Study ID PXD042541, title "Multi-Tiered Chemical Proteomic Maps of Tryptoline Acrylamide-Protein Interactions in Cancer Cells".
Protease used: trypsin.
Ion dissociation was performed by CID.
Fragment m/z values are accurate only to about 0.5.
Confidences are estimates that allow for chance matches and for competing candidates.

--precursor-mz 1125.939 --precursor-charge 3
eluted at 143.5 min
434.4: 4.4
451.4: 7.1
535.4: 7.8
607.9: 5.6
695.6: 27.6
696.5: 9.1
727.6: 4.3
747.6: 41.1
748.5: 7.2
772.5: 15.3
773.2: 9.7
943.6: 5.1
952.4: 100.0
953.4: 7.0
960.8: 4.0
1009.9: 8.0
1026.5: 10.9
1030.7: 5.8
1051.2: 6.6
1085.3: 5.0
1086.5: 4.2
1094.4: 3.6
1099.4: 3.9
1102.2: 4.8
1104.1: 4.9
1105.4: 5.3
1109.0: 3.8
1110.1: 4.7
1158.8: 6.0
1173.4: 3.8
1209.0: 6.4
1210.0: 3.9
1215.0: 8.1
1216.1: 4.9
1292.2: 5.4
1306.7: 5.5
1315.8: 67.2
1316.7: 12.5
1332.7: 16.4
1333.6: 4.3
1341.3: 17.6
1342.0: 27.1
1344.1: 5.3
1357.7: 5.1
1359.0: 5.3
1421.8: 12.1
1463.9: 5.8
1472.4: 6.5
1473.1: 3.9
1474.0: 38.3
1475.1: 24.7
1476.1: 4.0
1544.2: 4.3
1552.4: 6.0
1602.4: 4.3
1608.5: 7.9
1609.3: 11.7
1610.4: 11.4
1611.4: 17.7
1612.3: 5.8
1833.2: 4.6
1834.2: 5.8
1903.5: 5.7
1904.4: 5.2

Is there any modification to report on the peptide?
Yes. To be listed: a TMTpro tag on the N-terminus, a TMTpro tag on K18 and a TMTpro tag on K21.

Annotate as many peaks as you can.
y1 +K[TMTpro] 451.4 | y3 +PF 695.6 | y5 +SK[TMTpro] 1215.0 | y5++ 607.9 | y8++ +SLE 772.5 | y11++ +PFD 952.4 | y12++ +D 1009.9 | b2 +[TMTpro]-ET 535.4 | b4 +PD 747.6 | b6 +PW 1030.7 | b7 +Q 1158.8 | b10 +SLD 1474.0 | b14++ 960.8 | b18++ 1341.3 | y3 isotope 696.5 | b4 isotope 748.5 | y5 isotope 1216.1 | b10 isotope 1475.1

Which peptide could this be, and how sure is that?
[TMTpro]-ETPDPWQSLDPFDSLESK[TMTpro]PFK[TMTpro]
Confidence in the match: 99%

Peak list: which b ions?
b2, b4, b6, b7, b10, b14 and b18.

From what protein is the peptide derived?
Condensin-2 complex subunit H2 (NCAPH2, Q6IBW4), residues 312 to 332.

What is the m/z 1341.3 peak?
Ion: b18++. m/z: 1341.3. Corresponds to the first 18 residues (ETPDPWQSLDPFDSLESK), charge 2+.